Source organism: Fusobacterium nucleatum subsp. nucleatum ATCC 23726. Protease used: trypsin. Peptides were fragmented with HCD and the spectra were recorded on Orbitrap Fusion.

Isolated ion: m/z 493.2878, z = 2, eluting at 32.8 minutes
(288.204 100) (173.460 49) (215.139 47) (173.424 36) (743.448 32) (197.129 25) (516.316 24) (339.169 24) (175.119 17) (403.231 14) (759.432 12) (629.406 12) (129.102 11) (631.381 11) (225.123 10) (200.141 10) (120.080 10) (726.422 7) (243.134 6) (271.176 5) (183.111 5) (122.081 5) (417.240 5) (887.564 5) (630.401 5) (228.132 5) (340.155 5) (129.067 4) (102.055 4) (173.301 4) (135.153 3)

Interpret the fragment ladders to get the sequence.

The neutral mass is 984.561 Da for the 2+ precursor at m/z 493.2878.

Reading the y ions from the C-terminus, with water plus a proton (19.018) as the start:
y1 175.119: +156.101 = R
y2 288.204: +113.085 = L/I
y3 403.231: +115.027 = D
y4 516.316: +113.085 = L/I
y5 629.406: +113.090 = L/I
y6 743.448: +114.042 = N
Between the last y ion and the whole peptide (MH+): 242.12 = tentatively E + L/I, or K + N, or N + Q, order unknown

Together the steps give [242.12 Da]NLLDLR, with each open stretch written as its mass. Any L could be I.

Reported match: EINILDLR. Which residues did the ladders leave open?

242.12: EI, 242.127 by calculation
Its calculated mass is 984.560 Da, and the precursor gives 984.561.

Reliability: high
Fragment assignments:
288.20,y2
215.14,a2
743.45,y6
516.32,y4
339.17,b3-H2O
175.12,y1
403.23,y3
629.41,y5
225.12,b2-H2O
726.42,y6-NH3
243.13,b2
271.18,y2-NH3
340.16,b3-NH3
102.06,a1